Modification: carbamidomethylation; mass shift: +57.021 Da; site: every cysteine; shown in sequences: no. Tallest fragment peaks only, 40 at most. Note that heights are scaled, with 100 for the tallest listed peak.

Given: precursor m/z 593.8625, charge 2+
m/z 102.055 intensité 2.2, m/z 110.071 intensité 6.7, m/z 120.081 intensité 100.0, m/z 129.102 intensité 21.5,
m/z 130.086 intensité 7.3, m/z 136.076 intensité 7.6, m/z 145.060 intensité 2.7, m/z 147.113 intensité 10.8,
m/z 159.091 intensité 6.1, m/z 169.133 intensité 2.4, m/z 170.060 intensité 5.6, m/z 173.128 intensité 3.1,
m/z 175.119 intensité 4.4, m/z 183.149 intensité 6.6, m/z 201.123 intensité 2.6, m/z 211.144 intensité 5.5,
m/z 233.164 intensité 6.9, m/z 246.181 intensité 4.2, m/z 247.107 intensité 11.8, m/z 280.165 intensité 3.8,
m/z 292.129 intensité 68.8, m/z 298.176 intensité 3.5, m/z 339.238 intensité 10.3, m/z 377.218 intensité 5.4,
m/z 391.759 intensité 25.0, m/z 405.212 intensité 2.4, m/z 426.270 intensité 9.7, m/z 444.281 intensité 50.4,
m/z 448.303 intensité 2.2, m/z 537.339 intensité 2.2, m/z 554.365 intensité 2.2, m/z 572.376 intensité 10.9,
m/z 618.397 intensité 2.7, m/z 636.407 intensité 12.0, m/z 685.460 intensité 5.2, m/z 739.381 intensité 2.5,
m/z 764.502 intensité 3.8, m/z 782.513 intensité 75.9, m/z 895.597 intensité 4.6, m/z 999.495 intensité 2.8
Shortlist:
1. SGFIPLKPTVK	near certain
Formula: C57H95N13O14; Theoretical neutral mass: 1185.7121 Da; Error: -1.4 ppm; Share of listed intensity explained: 88%; Bond coverage: 8 of 10; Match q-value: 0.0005; Neutral mass: 1185.710 Da
Peak annotations:
imm. F 120.08
y1-H2O 129.10
y1-NH3 130.09
b2 145.06
y1 147.11
int. TV-CO 173.13
int. IP-CO 183.15
int. TV 201.12
int. IP 211.14
y2 246.18
int. PTV-H2O 280.17
b3 292.13
int. PTV 298.18
int. PLK 339.24
a4 377.22
y7^2+ 391.76
b4 405.21
y4-H2O 426.27
y4 444.28
y8^2+ 448.30
int. PLKPT 537.34
y5-H2O 554.37
y5 572.38
int. PLKPTV 636.41
y6 685.46
y7-H2O 764.50
y7 782.51
y8 895.60

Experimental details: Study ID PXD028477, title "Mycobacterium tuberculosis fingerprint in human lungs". The study's record names Homo sapiens and Mycobacterium tuberculosis H37Rv. Sample conditions: material: exhaled breath condensate; extract: total protein, trypsin digest. Protease: trypsin. The peptides were measured on Q Exactive HF-X.